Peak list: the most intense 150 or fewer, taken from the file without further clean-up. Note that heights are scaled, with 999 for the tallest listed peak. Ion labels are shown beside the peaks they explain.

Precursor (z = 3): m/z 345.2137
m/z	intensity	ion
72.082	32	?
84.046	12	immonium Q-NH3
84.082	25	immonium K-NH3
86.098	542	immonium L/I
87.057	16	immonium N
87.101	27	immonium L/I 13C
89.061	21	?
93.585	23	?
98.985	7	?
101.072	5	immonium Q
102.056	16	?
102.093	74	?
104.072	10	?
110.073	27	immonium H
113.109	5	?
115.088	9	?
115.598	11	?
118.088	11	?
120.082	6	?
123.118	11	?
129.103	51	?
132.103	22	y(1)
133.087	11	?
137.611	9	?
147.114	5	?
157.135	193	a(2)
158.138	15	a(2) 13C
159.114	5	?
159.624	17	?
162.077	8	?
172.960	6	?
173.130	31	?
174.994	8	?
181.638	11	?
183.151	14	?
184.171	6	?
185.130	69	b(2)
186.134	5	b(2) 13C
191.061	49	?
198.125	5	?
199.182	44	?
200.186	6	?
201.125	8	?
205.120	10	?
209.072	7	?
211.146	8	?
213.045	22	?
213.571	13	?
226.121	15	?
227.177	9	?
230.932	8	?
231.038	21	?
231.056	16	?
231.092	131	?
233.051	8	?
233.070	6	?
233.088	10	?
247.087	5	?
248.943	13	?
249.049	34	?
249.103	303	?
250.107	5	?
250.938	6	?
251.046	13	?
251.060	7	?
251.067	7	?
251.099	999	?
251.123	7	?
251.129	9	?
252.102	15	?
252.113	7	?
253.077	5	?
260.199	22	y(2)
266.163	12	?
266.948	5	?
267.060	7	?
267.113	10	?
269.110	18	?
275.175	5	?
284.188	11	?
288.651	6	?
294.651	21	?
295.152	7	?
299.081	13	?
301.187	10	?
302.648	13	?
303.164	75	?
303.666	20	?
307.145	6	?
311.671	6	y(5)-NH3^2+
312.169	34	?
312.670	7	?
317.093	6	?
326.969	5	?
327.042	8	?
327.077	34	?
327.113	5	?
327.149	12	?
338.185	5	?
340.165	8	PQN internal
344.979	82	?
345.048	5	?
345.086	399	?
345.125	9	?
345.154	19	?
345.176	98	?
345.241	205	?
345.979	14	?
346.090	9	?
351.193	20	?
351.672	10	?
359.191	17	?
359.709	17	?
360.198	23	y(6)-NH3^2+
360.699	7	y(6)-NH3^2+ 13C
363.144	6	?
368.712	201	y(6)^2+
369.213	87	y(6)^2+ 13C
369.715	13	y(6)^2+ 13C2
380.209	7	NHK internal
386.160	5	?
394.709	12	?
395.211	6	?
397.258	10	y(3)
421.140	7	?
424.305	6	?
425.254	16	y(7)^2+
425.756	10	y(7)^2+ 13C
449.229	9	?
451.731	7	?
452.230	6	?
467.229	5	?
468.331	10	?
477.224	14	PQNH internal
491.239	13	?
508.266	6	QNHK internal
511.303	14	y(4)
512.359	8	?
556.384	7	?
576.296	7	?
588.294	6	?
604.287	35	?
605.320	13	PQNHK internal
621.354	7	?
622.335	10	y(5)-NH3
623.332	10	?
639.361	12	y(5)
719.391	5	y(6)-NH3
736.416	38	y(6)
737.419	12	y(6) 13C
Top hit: ALLPQNHKL, firm
PTMs: none | Theoretical neutral mass: 1032.6080 Da | Bond coverage: 7 of 8 | From protein: Symplekin (SYMPK, Q92797) | Observed mass: 1032.619 Da | Order not shown by the fragments: A1-L2

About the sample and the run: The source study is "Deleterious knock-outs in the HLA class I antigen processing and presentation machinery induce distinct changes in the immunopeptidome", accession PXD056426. The sample was sourced from Homo sapiens. Sample conditions: strain: HAP1; material: cultured cells; extract: HLA class I immunopeptides (W6/32 immunoprecipitation). The analysis was done without digesting the sample with a protease. MS/MS on Q Exactive HF, fragmentation by HCD.